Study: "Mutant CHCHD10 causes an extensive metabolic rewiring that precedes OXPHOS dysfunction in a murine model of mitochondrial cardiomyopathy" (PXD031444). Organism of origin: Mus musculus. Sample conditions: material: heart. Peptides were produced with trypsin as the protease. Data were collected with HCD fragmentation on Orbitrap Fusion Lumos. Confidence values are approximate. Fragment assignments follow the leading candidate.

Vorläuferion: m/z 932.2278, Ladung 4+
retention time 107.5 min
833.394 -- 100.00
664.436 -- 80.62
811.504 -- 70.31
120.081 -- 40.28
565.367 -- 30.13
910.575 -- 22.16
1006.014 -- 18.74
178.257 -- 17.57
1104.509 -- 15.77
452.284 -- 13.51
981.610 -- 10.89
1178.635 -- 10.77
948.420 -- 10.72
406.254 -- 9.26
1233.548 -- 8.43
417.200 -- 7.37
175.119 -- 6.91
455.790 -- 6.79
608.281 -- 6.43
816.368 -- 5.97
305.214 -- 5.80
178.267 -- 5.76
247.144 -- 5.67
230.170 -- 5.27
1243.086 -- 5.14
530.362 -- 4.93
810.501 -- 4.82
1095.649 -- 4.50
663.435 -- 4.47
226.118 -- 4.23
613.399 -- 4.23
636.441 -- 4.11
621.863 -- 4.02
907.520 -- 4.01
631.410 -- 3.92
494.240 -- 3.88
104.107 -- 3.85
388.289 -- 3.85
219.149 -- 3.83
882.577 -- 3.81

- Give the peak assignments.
  - 833.394: y7
- 664.436: b3
- 811.504: b4
- 120.081: F immonium
- 565.367: b2
- 910.575: b5
- 1006.014: y15++
- 1104.509: y10
- 452.284: b1
- 981.610: b6
- 948.420: y8
- 1233.548: y11
- 417.200: y7++
- 175.119: y1
- 608.281: y5
- 816.368: y7-NH3
- 305.214: whole tag
- 247.144: internal VF
- 530.362: internal PK[+304.2071]
- 1095.649: b7
- 226.118: internal PQ
- 613.399: internal PK[+304.2071]T-H2O
- 636.441: a3
- 907.520: internal PK[+304.2071]TFE
- 631.410: internal PK[+304.2071]T
- 494.240: y4
- 219.149: internal VF-CO
- 882.577: a5

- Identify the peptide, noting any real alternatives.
  [+304.2071]-FLVFVANFDENDPK[+304.2071]TFEGVDPQNTSMR
Est. probability: 0.99

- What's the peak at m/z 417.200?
  Ion y7++ is the peak at m/z 417.200: the last 7 residues (PQNTSMR), charge 2+.

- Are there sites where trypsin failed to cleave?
  1, after K14.